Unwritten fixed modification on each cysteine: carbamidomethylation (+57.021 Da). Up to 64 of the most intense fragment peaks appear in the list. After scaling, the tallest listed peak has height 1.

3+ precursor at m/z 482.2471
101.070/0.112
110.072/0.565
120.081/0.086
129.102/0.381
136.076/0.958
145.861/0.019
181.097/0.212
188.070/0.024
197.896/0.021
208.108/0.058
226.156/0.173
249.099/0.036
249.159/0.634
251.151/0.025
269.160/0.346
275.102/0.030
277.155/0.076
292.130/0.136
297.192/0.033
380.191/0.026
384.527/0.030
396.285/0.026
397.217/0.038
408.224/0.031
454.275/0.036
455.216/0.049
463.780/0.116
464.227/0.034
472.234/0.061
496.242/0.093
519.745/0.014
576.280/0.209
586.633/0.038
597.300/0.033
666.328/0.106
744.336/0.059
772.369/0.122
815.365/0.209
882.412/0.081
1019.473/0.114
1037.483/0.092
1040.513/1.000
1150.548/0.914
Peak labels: 269.160 is y2; 397.217 is y3; 744.336 is y6; 815.365 is y7; 472.234 is y8^2; 1040.513 is y9; 666.328 is y11^2; 277.155 is b2; 251.151 is y2-H2O; 380.191 is y3-NH3; 1150.548 is y10-H2O; 576.280 is y10-NH3^2; 249.159 is a2; 226.156 is int(PK); 292.130 is int(YQ); 297.192 is int(PKA); 101.070 is immonium Q; 110.072 is immonium H; 136.076 is immonium Y
Hits:
* LYQPKASEMQHL	0.99
Mods: none
Molecular formula: C64H101N17O19S
Precursor mass error: +1.0 ppm
Share of listed intensity explained: 76%
Bond coverage: 8 of 11
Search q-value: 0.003
Organism: Mus musculus

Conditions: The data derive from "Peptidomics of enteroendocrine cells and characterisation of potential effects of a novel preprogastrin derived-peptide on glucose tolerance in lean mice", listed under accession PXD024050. Sample species: Mus musculus. Protease digestion: not performed. For these measurements the instrument was Q Exactive.